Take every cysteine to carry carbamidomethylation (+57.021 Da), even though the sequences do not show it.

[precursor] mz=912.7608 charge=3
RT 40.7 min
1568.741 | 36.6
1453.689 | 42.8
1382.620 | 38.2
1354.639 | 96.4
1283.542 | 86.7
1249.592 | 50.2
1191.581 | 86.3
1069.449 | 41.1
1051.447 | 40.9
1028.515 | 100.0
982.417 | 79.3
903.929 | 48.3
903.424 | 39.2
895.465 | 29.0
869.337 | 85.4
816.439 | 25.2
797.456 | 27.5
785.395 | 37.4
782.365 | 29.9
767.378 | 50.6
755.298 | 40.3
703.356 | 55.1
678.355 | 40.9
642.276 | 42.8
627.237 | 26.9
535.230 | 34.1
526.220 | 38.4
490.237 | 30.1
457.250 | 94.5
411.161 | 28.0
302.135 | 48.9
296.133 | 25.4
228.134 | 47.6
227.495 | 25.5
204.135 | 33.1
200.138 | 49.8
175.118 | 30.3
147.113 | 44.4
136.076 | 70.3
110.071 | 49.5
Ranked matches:
#1 SAHDTDQNLSVDVYYDPLGRPMDK (very high)
PTMs: none; Monoisotopic mass: 2735.2497 Da; Cleavages seen: 17 of 23; Source protein: Protein-glutamine gamma-glutamyltransferase E (TGM3, A6QP57); Protein's organism: Bos taurus; Termini: one end was not made by the enzyme
Matched peaks: 110.071 = imm(H) | 136.076 = imm(Y) | 147.113 = y1 | 200.138 = internal NL-CO | 228.134 = internal NL | 296.133 = b3 | 302.135 = internal SVD | 411.161 = b4 | 457.250 = y8^2 | 490.237 = y4 | 526.220 = b10-H2O^2 | 535.230 = b10^2 | 627.237 = b6 | 642.276 = b12^2 | 703.356 = y6 | 755.298 = b7 | 816.439 = y7 | 869.337 = b8 | 982.417 = b9 | 1028.515 = y9 | 1051.447 = b10-H2O | 1069.449 = b10 | 1191.581 = y10 | 1283.542 = b12 | 1354.639 = y11 | 1382.620 = b13 | 1568.741 = y13

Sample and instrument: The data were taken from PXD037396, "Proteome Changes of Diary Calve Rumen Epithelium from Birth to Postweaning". The material is from Bos taurus. Sample details: strain: Holstein; material: rumen epithelium. Proteins were proteolysed with trypsin. MS2 spectra: HCD, acquired on Q Exactive HF.